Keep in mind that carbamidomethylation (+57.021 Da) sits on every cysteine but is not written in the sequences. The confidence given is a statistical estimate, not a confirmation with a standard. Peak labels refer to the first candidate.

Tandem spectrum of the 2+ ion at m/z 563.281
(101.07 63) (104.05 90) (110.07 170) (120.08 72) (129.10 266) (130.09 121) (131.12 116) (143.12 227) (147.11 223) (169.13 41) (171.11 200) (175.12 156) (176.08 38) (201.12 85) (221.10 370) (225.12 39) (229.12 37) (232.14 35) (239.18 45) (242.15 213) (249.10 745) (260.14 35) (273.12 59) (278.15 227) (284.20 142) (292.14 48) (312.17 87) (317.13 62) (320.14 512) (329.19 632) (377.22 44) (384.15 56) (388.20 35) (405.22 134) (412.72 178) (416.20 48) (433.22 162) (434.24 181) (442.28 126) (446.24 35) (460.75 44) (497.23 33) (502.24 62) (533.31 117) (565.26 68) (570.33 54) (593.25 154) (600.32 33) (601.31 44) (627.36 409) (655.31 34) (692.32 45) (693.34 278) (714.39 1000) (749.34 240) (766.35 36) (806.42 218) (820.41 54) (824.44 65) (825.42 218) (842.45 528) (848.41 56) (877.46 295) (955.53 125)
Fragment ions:
mz,ion
101.07,Q immonium
104.05,M immonium
110.07,H immonium
129.10,y1-H2O
130.09,y1-NH3
147.11,y1
221.10,a2
249.10,b2
260.14,y2-H2O
278.15,y2
292.14,a3
317.13,CVG internal
320.14,b3
377.22,y3
405.22,a4
416.20,b4-NH3
433.22,b4
434.24,y4
533.31,y5
565.26,a5
593.25,b5
692.32,b6
693.34,y6
749.34,b7
806.42,y7
820.41,a8
848.41,b8
877.46,y8
Rank 1: (-17.03)-QHALCVGVMK - 99%
PTMs: cyclisation to pyroglutamate on the N-terminus | Chemical formula: C48H80N14O13S2 | Intensity explained: 48% | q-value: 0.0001 | Precursor neutral mass: 1124.547 Da | Residues whose order the peaks leave open: Q1-H2

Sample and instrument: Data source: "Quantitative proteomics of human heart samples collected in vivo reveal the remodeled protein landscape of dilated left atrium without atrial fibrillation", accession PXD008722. Taxonomy: Homo sapiens. Conditions of this sample: material: right atrium biopsy; clinical group: mitral valve regurgitation; fraction: 7. The sample was digested using trypsin. Mass spectrometer Q Exactive, fragmentation HCD.